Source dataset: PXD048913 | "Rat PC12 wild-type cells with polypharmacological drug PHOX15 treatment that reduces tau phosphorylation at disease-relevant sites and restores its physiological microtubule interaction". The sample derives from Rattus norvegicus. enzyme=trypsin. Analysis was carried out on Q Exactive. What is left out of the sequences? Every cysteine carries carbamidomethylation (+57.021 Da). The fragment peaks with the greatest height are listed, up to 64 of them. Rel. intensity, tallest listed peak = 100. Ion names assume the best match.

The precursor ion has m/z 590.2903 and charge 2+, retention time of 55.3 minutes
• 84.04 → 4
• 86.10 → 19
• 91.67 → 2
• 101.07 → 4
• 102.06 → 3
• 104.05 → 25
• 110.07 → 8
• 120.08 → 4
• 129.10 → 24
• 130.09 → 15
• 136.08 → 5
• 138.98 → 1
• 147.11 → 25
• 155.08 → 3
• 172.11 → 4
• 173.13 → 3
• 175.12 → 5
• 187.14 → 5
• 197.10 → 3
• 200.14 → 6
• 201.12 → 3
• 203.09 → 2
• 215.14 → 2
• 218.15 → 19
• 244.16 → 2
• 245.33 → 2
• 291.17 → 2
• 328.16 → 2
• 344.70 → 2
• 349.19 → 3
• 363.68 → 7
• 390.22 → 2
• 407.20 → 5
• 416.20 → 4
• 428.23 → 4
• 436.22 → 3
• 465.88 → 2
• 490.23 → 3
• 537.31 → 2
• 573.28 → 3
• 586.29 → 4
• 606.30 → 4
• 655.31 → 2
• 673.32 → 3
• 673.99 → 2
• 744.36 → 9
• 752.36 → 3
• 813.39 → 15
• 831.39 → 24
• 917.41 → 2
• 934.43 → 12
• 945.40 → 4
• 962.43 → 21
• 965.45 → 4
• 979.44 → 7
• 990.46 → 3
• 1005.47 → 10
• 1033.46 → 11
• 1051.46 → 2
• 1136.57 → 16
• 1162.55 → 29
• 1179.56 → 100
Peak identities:
y1 +K: 147.11
y2 +A: 218.15
y3 +M: 349.19
y4 +S: 436.22
y8: 752.36
b3 +(+43.01)-RLD: 428.23
b5 +SA: 586.29
b6 +S: 673.32
b7 +A: 744.36
b8 +S: 831.39
b8^2: 416.20
b9 +M: 962.43
b10 +A: 1033.46
y1-18: 129.10
y1-17: 130.09
y2-18: 200.14
y2-17: 201.12
y5-17: 490.23
b6-18: 655.31
b6-18^2: 328.16
b7-18^2: 363.68
b8-18: 813.39
b8-18^2: 407.20
b9-17: 945.40
a9: 934.43
internal-MA: 203.09
imm(L/I): 86.10
imm(M): 104.05
Potential peptides:
* (+43.01)-RLDSASASMAK (0.75)
Observed mass: 1178.566 Da